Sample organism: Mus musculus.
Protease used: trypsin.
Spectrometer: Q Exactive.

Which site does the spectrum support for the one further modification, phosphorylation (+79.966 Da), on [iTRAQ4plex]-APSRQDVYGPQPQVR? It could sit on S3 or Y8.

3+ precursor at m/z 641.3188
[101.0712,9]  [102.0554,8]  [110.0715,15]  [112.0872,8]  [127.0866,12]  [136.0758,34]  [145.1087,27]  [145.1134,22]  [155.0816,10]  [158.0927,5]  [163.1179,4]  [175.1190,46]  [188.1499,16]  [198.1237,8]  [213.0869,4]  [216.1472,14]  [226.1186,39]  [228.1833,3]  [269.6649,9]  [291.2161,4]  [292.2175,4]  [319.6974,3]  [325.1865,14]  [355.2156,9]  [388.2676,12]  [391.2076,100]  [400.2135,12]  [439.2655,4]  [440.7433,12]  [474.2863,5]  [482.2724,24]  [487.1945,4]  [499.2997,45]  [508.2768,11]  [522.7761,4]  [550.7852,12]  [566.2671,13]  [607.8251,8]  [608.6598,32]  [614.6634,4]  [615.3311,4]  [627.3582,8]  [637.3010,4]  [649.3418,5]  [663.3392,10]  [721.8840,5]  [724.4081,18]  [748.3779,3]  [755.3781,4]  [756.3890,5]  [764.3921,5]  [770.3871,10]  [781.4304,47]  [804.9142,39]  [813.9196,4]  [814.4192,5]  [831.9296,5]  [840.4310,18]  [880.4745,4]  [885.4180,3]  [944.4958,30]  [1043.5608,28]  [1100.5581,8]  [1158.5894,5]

Ion evidence (y12^2+ at 721.8840, y8 at 944.4958 and y9 at 1043.5608) fits S3, not Y8. Modification site S3, peptide [iTRAQ4plex]-APS[Phospho]RQDVYGPQPQVR.

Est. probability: 0.99
Labelled peaks: 175.1190 [y1] | 499.2997 [y4] | 627.3582 [y5] | 724.4081 [y6] | 781.4304 [y7] | 944.4958 [y8] | 1043.5608 [y9] | 1158.5894 [y10] | 721.8840 [y12^2+] | 216.1472 [b1] | 158.0927 [y1-NH3] | 482.2724 [y4-NH3] | 756.3890 [y13-H3PO4^2+] | 804.9142 [y14-H3PO4^2+] | 269.6649 [b4-H3PO4^2+] | 391.2076 [b6-H3PO4^2+] | 880.4745 [b7-H3PO4] | 440.7433 [b7-H3PO4^2+] | 1100.5581 [b9-H3PO4] | 550.7852 [b9-H3PO4^2+] | 663.3392 [b11-H3PO4^2+] | 188.1499 [a1] | 608.6598 [p-H3PO4^3+] | 127.0866 [internal GP-CO] | 155.0816 [internal GP] | 198.1237 [internal PQ-CO] | 226.1186 [internal PQ] | 325.1865 [internal PQV] | 101.0712 [Imm-Q] | 112.0872 [Imm-R-NH3] | 136.0758 [Imm-Y] | 145.1087 [tag ion]